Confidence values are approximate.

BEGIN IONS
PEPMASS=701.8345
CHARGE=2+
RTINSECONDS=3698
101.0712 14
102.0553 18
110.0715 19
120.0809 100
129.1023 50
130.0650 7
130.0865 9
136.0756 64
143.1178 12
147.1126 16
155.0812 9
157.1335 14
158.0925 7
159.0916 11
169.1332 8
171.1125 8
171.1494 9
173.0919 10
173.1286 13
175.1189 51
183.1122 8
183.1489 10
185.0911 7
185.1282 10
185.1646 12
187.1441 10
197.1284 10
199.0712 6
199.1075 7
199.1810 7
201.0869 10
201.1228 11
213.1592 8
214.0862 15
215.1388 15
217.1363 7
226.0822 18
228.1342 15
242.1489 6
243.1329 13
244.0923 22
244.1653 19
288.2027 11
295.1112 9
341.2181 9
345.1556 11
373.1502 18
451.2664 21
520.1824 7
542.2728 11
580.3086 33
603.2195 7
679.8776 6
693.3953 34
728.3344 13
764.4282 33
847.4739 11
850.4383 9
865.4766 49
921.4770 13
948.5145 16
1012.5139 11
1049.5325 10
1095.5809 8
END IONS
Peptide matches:
1. ENFM(ox)TAIEYLR [0.99]
Modified residues: oxidation on M4 | Molecular formula: C62H95N15O20S | Bond coverage: 9 of 10 | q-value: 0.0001 | Order not shown by the fragments: E1-N2
Peak annotations: {"175.1189": "y1", "288.2027": "y2", "451.2664": "y3", "580.3086": "y4", "693.3953": "y5", "764.4282": "y6", "865.4766": "y7", "1012.5139": "y8", "244.0923": "b2", "158.0925": "y1-17", "847.4739": "y7-18", "948.5145": "y8-64", "1095.5809": "y9-64", "226.0822": "b2-18", "373.1502": "b3-18", "520.1824": "b4-18", "102.0553": "a1", "155.0812": "int(TA-18)", "157.1335": "int(AI-28)", "173.0919": "int(TA)", "185.1282": "int(AI)", "215.1388": "int(IE-28)", "243.1329": "int(IE)", "295.1112": "int(FM(ox))", "120.0809": "immonium F", "136.0756": "immonium Y"}

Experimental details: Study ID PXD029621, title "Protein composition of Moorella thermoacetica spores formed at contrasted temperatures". The sample was obtained from Moorella thermoacetica ATCC 39073. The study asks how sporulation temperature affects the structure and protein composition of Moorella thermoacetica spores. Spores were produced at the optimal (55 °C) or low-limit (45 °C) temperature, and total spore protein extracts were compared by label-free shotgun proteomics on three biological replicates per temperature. Experimental condition: strain: ATCC 39073; material: spores; treatment: sporulation at 55 °C; medium: meat liver agar; extract: total spore protein extract. Enzyme: trypsin. The mass spectrometer used was Exactive Plus, with HCD as the fragmentation method.